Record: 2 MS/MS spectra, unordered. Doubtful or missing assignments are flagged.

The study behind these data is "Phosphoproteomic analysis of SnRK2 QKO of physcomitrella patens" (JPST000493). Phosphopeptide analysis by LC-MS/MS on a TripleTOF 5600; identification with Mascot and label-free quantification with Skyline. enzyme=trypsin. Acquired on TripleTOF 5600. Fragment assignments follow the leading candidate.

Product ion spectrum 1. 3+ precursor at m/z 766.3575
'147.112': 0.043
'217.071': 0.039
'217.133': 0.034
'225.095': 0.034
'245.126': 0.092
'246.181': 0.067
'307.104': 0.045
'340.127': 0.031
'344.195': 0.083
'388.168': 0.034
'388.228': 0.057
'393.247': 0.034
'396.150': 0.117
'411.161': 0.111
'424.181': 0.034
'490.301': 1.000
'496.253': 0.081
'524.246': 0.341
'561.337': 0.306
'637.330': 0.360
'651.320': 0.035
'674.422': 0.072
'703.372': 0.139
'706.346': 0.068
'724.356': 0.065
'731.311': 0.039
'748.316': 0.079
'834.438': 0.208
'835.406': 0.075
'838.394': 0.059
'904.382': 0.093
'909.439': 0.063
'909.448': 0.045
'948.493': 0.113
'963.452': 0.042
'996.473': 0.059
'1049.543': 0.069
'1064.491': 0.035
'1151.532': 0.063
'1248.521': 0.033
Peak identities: y4 = 490.30; b6 = 637.33; b5 = 524.25; y5 = 561.34; y7 = 834.44; y8 = 948.49; b4 = 411.16; b17++ = 904.38; internal-PF = 245.13; internal-PFV = 344.20; a5 = 496.25; y6 = 674.42; y9 = 1049.54; b7-H2O = 706.35; y2 = 246.18; b7 = 724.36; b9 = 909.44; b8 = 838.39; b10 = 996.47; y1 = 147.11; internal-PF-CO = 217.13; b2 = 225.10; y3 = 393.25; b12 = 1248.52; b3 = 340.13
Candidate: HSDAIISNASC[+47.9847]TTNC[+57.0215]LAPFVK (fairly high, 90%)

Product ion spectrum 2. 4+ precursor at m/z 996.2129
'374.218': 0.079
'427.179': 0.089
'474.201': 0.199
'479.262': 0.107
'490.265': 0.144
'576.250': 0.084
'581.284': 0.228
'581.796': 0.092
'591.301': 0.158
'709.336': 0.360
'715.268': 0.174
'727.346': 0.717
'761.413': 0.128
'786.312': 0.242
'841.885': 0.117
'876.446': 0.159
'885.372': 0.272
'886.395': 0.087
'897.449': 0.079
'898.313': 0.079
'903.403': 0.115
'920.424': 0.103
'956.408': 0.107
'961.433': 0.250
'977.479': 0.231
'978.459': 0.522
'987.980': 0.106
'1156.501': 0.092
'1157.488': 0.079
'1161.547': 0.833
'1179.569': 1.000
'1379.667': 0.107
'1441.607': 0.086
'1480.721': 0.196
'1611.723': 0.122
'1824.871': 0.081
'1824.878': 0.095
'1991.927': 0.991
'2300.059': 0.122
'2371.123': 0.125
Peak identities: y10 = 1179.57; y10-H2O = 1161.55; b7 = 727.35; b7-H2O = 709.34; y9 = 977.48; y10-H2O++ = 581.28; b4 = 474.20; y13 = 1480.72; y8 = 876.45; y5 = 591.30; y4 = 490.27; y7 = 761.41; y22 = 2371.12; b16 = 1611.72; y21 = 2300.06; internal-PQPGV = 479.26; y12 = 1379.67; y16 = 1824.88; internal-PAEE = 427.18; b14 = 1441.61
Candidate: M[+15.9949]TPQPGVPAEEC[+57.0215]GAAVAAESSTGTWTTVW[+15.9949]TDGLTSLDR (low, 40%); else anything else (low, 60%)